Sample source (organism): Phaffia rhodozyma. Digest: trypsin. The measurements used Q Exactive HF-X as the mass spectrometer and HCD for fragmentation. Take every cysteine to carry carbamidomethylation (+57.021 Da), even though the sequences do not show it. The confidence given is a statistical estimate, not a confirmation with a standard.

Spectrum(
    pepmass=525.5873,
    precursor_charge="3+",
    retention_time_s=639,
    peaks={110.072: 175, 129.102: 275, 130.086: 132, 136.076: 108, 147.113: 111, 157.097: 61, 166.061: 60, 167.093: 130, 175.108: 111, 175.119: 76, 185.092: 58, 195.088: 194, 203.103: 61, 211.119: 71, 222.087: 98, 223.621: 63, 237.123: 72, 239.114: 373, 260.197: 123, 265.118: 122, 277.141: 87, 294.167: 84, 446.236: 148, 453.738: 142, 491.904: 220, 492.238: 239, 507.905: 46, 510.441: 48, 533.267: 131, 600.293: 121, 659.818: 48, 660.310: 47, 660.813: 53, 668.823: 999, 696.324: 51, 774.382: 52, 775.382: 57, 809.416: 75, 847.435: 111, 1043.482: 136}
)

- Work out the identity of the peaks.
  175.119 (y1 +R) | 446.236 (y4 +PSS) | 223.621 (y4 2+) | 533.267 (y5 +S) | 696.324 (y6 +Y) | 1043.482 (y9 +PSY) | 600.293 (y10 2+ +R) | 668.823 (y11 2+ +H) | 491.904 (y12 3+ +H) | 239.114 (b2 +TH) | 659.818 (y11-H2O 2+) | 660.310 (y11-NH3 2+) | 211.119 (a2) | 157.097 (int(PS-CO)) | 185.092 (int(PS)) | 294.167 (int(HR)) | 110.072 (immonium H) | 136.076 (immonium Y) | 492.238 (y12 3+ isotope) | 660.813 (y11-NH3 2+ isotope)

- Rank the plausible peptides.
  1. THHRPSYYSPSSR | 99%